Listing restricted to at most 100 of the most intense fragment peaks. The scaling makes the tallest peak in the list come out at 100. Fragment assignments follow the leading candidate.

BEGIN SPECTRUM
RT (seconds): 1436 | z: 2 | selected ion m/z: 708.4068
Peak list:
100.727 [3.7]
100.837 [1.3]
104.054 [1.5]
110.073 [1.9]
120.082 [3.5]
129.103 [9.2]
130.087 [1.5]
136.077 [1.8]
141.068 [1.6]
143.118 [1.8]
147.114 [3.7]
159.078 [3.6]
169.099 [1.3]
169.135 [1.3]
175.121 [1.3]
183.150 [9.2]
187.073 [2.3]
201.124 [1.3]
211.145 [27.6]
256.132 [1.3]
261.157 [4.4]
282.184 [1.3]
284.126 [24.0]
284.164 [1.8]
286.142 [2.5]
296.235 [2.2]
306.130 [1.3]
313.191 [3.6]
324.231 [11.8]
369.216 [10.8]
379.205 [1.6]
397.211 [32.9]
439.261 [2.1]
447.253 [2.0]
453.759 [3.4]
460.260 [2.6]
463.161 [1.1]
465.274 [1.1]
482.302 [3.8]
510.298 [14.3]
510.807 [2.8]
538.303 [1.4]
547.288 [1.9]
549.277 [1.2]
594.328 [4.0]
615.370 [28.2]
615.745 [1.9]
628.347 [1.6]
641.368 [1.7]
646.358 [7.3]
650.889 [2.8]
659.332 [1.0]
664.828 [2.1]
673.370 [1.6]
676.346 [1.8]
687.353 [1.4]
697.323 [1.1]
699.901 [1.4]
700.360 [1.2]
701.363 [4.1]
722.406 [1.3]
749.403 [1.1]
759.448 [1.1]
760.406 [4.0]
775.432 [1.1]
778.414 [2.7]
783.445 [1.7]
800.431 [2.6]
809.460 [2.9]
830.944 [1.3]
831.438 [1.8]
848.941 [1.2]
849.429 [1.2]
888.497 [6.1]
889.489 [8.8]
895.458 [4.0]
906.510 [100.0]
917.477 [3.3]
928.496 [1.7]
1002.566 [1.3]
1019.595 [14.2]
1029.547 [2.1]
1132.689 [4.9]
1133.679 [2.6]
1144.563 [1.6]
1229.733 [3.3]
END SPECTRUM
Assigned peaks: 147.11 = y1; 261.16 = y2; 594.33 = y5; 809.46 = y7; 906.51 = y8; 453.76 = y8(2+); 1019.60 = y9; 1132.69 = y10; 1229.73 = y11; 615.37 = y11(2+); 650.89 = y12(2+); 187.07 = b2; 284.13 = b3; 397.21 = b4; 510.30 = b5; 129.10 = y1-H2O; 130.09 = y1-NH3; 888.50 = y8-H2O; 889.49 = y8-NH3; 1002.57 = y9-NH3; 159.08 = a2; 256.13 = a3; 369.22 = a4; 482.30 = a5; 169.10 = internal AP; 183.15 = internal PL-CO; 211.15 = internal PL; 282.18 = internal APL; 313.19 = internal PSK; 324.23 = internal PLI; 460.26 = internal PSKF; 547.29 = internal PSKFS; 646.36 = internal PSKFSV; 120.08 = immonium F
ID: DAPLIPSKFSVNK
Probability: 99%
Lower-ranked matches: none in contention
PTMs: none; Formula: C65H106N16O19; Theoretical neutral mass: 1414.7820 Da; Error: +12.0 ppm; Explained intensity: 79%; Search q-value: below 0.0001; From protein: Disulfide reductase (C3Y92_00565, A0A4P6HJ47)
Likely interfering peptide: LGTDTQVYYISR/2 at m/z 708.37, with 175.12 = y1; 538.30 = y4; 701.36 = y5; 800.43 = y6; 928.50 = y7; 1029.55 = y8; 1144.56 = y9

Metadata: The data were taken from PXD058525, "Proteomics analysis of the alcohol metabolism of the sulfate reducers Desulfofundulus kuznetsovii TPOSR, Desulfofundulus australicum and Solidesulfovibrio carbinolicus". Experimental condition: material: cells; genotype: wild type; treatment: electron donor: ethanol; dose: 20 mM; medium: sulfate basal medium with cobalt and vitamin B12; time: mid-exponential phase. The protein sample was treated with trypsin for digestion. How were the spectra acquired? On Orbitrap Exploris 480, using HCD.